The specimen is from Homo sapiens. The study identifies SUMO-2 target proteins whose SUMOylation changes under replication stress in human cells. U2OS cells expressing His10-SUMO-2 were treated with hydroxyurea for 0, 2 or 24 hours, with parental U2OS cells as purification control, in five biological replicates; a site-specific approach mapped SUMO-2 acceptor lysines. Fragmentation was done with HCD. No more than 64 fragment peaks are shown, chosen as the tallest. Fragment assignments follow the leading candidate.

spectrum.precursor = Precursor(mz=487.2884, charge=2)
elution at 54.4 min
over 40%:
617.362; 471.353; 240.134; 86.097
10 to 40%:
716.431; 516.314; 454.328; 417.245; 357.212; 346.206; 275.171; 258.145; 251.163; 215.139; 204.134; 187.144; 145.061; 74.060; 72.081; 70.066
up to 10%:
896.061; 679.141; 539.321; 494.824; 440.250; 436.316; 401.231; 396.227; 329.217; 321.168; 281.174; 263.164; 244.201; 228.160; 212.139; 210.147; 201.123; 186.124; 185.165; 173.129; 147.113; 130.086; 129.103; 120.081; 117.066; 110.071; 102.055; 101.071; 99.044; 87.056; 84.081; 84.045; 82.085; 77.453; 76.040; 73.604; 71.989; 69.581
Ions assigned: {"147.113": "y1 +K", "204.134": "y2 +G", "275.171": "y3 +A", "346.206": "y4 +A", "417.245": "y5 +A", "516.314": "y6 +V", "617.362": "y7 +T", "716.431": "y8 +V", "145.061": "b1 +[Carbamyl]-T", "258.145": "b2 +L", "357.212": "b3 +V", "129.103": "y1-H2O", "130.086": "y1-NH3", "186.124": "y2-H2O", "240.134": "b2-H2O", "440.250": "b4-H2O", "539.321": "b5-H2O", "117.066": "a1", "329.217": "a3", "173.129": "int. VT-CO", "201.123": "int. VT", "72.081": "immonium V", "74.060": "immonium T", "84.081": "immonium K-NH3", "86.097": "immonium L/I"}
First choice: [Carbamyl]-TLVTVAAAGK
How sure: 0.99
Other possibilities: n/a
Molecular formula: C42H76N12O14
Theoretical neutral mass: 972.5604 Da
Share of listed intensity explained: 67%
Source protein: Transcriptional repressor protein YY1 (YY1, P25490)
Order not fixed by the main ion series: none